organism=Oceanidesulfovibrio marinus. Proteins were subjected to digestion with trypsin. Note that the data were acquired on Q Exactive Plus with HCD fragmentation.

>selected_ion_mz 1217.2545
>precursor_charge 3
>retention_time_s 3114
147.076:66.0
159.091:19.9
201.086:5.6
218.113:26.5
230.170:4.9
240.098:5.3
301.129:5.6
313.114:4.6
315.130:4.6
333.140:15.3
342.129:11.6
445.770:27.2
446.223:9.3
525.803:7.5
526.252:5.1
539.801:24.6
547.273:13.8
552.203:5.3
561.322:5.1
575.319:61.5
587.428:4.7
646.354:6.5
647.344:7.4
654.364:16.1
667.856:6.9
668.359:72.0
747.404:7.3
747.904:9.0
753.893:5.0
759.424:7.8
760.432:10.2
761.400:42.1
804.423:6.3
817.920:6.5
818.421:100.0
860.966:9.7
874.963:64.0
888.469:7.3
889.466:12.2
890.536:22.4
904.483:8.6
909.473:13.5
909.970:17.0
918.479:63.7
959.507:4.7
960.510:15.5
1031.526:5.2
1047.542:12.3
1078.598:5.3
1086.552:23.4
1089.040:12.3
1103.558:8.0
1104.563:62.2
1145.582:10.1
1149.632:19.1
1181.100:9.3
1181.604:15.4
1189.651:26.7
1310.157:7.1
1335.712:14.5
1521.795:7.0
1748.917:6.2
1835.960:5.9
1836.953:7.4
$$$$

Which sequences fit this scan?
(+229.16)-K(+229.16)TSDGMAWWNLSPEDLAQEQQDNTIDAQ
ID confidence: 99%

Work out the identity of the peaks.
147.08: y_1+, 159.09: imm W, 201.09: y_2-NH3+, 218.11: y_2+, 230.17: whole tag, 301.13: internal WN, 315.13: y_3-H2O+, 333.14: y_3+, 342.13: internal PED, 445.77: b_4++, 446.22: y_4+, 526.25: internal PEDLA, 539.80: b_6++, 547.27: y_5+, 575.32: b_7++, 587.43: b_1+, 668.36: b_8++, 761.40: b_9++, 818.42: b_10++, 874.96: b_11++, 890.54: b_4+, 909.47: b_12-H2O++, 909.97: b_12-NH3++, 918.48: b_12++, 1031.53: b_14++, 1078.60: b_6+, 1089.04: b_15++, 1145.58: b_16++, 1149.63: b_7+, 1181.10: b_17++, 1181.60: b_17++ M+1, 1335.71: b_8+, 1521.80: b_9+, 1748.92: b_11+, 1835.96: b_12+, 1836.95: b_12+ M+1

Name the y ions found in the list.
y1, y2, y3, y4 and y5.